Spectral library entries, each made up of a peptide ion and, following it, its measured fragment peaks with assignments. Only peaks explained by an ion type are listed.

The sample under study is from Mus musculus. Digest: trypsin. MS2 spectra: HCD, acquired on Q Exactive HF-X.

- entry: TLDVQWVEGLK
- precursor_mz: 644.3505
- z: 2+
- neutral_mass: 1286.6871
129.102   71.5 (y1-H2O);
187.144   100.0 (a2);
215.139   35.3 (b2);
330.165   26.2 (b3);
446.261   9.4 (y4);
545.331   8.9 (y5);
731.409   13.9 (y6);
859.466   14.2 (y7);
941.507   11.2 (y8-NH3);
958.531   8.6 (y8);
1073.559   25.3 (y9)
//
Assignment confidence: 99%

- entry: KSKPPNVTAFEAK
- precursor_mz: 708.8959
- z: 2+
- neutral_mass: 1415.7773
129.102   100.0 (y1-H2O);
130.087   8.5 (y1-NH3);
147.113   16.9 (y1);
198.124   7.6 (b2-H2O);
216.134   30.4 (b2);
218.150   27.4 (y2);
329.181   5.4 (y3-H2O);
344.229   32.1 (b3);
537.285   36.9 (y10^2);
601.332   19.8 (y11^2);
699.885   16.6 (parent-H2O^2);
976.512   15.5 (y9);
1073.561   74.9 (y10);
1288.690   7.0 (y12)
//
Assignment confidence: 99%

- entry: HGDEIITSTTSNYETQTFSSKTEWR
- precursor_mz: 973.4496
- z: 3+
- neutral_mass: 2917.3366
310.114   22.4 (b3);
361.198   65.3 (y2);
439.157   40.9 (b4);
490.243   15.9 (y3);
519.250   17.6 (b10-H2O^2);
524.247   22.8 (a5);
552.241   82.6 (b5);
562.765   13.1 (b11-H2O^2);
591.288   35.0 (y4);
665.325   100.0 (b6);
685.837   25.0 (y11^2);
710.323   24.4 (b13^2);
719.386   17.1 (y5);
748.363   17.1 (b7-H2O);
766.371   36.3 (b7);
806.414   33.1 (y6);
853.406   20.6 (b8);
893.447   71.5 (y7);
967.781   60.5 (parent-NH3^3);
1037.498   15.0 (b10-H2O);
1040.516   63.3 (y8);
1055.495   13.6 (b10);
1076.989   18.3 (y18^2);
1077.496   29.2 (y18^2 13C);
1127.524   38.8 (y19^2);
1141.562   77.4 (y9);
1184.068   31.3 (y20^2);
1238.573   16.1 (b12-H2O);
1240.593   16.8 (y21^2);
1256.573   42.6 (b12);
1269.622   45.0 (y10);
1370.667   67.0 (y11);
1499.712   40.6 (y12);
1548.684   26.8 (b14);
1662.775   17.1 (y13)
//
Assignment confidence: 99%

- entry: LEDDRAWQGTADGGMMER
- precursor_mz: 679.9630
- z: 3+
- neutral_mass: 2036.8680
159.076   25.5 (internal-GT);
159.092   34.3 (Imm-W);
175.119   62.7 (y1);
186.087   15.2 (internal-QG);
215.139   68.8 (a2);
243.133   36.8 (b2);
287.134   21.5 (y2-NH3);
435.203   18.6 (y3);
700.324   19.3 (b6);
795.308   100.0 (y7);
866.346   69.9 (y8);
886.405   45.2 (b7);
898.385   69.4 (y16^2);
954.386   17.5 (y17-NH3^2);
962.899   31.4 (y17^2);
1014.463   27.0 (b8);
1024.416   55.3 (y10);
1071.479   17.1 (b9)
//
Assignment confidence: 99%